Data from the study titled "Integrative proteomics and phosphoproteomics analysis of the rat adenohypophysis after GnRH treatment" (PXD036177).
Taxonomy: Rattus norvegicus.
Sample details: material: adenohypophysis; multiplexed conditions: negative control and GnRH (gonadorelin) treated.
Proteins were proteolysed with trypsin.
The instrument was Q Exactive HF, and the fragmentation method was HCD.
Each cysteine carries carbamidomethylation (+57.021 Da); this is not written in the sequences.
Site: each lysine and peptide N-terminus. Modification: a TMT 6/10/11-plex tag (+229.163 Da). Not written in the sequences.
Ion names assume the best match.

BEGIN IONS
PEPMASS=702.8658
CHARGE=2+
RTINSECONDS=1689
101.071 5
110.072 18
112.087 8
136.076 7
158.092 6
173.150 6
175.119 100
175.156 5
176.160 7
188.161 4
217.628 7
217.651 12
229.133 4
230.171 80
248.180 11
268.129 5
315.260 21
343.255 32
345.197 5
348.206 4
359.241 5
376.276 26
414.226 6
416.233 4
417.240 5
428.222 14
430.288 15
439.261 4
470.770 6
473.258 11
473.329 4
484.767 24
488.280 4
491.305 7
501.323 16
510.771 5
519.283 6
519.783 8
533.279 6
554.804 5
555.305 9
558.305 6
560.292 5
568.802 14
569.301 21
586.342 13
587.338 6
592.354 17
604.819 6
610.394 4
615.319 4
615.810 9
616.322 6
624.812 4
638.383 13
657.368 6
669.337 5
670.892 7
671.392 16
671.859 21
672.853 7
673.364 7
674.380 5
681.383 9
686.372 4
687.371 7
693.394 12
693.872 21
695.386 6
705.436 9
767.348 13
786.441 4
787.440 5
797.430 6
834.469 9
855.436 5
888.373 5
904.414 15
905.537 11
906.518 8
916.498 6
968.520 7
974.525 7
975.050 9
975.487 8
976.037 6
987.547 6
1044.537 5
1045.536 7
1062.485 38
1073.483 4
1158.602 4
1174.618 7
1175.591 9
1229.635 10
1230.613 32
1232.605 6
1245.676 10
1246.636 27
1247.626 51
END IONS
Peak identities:
175.119 y1 +R
767.348 y6
904.414 y7 +H
1062.485 y9 +SA
343.255 b1 +I
430.288 b2 +S
501.323 b3 +A
638.383 b4 +H
348.206 b5++ +G
855.436 b6 +C
428.222 b6++
968.520 b7 +L
484.767 b7++
558.305 b8++ +F
1230.613 b9 +D
615.810 b9++
158.092 y1-NH3
533.279 y4-NH3
315.260 a1
473.329 a3
110.072 imm(H)
112.087 imm(R-NH3)
230.171 whole tag
Likeliest peptide: ISAHGCLFDR (99%)
Modifications: only the fixed ones | Precursor mass error: -0.9 ppm | Species: Rattus norvegicus | Neutral mass: 1403.717 Da | Order not shown by the fragments: none